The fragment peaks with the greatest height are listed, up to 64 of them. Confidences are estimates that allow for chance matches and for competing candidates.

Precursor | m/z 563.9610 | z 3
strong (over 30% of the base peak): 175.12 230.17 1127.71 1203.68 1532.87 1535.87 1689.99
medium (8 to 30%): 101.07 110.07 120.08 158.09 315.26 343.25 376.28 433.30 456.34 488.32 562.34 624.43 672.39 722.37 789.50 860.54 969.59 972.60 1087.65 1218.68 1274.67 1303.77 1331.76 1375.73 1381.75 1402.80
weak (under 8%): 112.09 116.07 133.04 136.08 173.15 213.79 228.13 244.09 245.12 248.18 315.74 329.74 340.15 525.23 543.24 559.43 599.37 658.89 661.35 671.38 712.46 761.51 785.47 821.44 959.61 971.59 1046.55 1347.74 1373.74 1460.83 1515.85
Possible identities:
* QDLADVVQVC(cam)EGK(tmt) [fairly confident, 90%]
Molecular formula: C68[13C]4H121N18[15N]O25S | Calculated mass: 1688.8606 Da | Explained intensity: 18% | Protein match: Cytoplasmic dynein 1 heavy chain 1 (DYNC1H1, Q14204) | Organism: Homo sapiens
Ions assigned: a1 at 101.07; imm(C(cam)) at 133.04; whole tag at 230.17; b2 at 244.09; b3-NH3 at 340.15; y1 at 376.28; y2 at 433.30; b5-H2O at 525.23; b5 at 543.24; y3 at 562.34; y4 at 722.37; y5 at 821.44

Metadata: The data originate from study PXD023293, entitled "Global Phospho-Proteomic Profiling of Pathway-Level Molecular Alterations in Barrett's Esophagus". The sample was prepared from Homo sapiens. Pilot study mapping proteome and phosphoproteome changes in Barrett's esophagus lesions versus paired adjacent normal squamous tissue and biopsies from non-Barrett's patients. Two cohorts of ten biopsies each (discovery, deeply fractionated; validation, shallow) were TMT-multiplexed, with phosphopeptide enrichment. Sample details: material: esophageal biopsy; multiplexed: Barrett's esophagus, paired adjacent normal and non-Barrett's control biopsies. Protease used: trypsin. MS used: Q Exactive HF-X. Note that fragments of known charge are reported as if singly charged.